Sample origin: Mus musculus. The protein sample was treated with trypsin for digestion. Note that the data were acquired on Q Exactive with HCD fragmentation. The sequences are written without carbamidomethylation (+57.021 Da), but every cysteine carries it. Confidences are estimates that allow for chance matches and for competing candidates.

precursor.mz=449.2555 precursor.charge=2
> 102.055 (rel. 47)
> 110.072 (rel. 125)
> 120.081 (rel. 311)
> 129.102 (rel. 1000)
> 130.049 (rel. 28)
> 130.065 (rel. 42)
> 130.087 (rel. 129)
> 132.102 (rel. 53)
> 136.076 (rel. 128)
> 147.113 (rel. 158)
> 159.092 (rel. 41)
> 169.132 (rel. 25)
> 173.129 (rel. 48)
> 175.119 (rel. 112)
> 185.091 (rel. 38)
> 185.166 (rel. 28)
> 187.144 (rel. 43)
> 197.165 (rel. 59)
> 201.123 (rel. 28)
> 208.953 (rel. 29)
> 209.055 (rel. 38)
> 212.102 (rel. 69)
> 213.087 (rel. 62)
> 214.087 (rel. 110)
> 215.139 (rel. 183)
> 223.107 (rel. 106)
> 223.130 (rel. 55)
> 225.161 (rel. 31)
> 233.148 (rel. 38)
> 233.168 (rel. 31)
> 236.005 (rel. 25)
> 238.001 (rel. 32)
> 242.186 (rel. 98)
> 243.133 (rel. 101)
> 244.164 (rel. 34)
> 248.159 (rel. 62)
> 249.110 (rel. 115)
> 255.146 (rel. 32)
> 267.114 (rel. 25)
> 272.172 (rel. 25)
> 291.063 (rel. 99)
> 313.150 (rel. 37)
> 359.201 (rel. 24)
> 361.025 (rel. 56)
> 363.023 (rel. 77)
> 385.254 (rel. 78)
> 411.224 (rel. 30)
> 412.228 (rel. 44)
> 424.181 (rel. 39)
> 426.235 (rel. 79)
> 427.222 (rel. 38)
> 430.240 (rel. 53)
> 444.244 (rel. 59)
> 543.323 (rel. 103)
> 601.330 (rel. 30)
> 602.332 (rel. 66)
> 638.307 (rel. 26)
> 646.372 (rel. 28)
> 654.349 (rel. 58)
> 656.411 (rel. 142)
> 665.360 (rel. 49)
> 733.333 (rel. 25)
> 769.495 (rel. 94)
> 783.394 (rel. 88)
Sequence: KPEPTTPK
P(correct): 55%
Measured neutral mass: 896.496 Da
Identified fragments: 147.113 -> y1, 244.164 -> y2, 543.323 -> y5, 654.349 -> b6, 129.102 -> y1-H2O, 130.087 -> y1-NH3, 102.055 -> imm E